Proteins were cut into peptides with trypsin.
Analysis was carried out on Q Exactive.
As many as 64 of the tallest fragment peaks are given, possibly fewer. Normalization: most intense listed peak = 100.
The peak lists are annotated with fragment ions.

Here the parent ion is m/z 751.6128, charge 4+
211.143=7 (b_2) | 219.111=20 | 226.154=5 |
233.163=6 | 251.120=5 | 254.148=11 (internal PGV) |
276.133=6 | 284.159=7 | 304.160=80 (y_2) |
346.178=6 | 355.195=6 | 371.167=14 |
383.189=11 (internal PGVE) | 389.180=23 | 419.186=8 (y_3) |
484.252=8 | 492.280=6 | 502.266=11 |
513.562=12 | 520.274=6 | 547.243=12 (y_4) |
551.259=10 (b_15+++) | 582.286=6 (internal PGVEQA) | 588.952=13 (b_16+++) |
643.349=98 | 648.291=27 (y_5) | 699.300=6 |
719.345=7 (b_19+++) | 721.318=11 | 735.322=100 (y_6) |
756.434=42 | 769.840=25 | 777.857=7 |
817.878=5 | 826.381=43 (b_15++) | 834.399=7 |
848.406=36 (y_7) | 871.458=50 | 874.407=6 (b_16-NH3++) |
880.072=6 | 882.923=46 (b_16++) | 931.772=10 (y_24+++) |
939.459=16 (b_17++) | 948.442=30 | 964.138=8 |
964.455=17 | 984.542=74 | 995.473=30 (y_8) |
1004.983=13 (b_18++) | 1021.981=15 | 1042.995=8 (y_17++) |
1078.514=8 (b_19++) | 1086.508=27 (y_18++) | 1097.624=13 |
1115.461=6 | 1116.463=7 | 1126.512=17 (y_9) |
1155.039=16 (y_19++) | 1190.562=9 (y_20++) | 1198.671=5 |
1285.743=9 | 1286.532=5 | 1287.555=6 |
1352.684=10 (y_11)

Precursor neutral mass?
Computed: 3002.422 Da. Method: (m/z − 1.00728) × 4.

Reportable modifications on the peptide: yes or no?
Yes. Modification list: carbamidomethylation on C10.

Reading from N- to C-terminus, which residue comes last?
R, arginine.

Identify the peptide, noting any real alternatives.
* LPGVEQAHSC(cam)FGRPDIIMFISTQDER | secure

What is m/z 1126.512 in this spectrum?
What appears at m/z 1126.512 is y_9, namely the last 9 residues (MFISTQDER), charge 1+.

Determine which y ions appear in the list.
y2, y3, y4, y5, y6, y7, y8, y9, y11, y17, y18, y19, y20 and y24.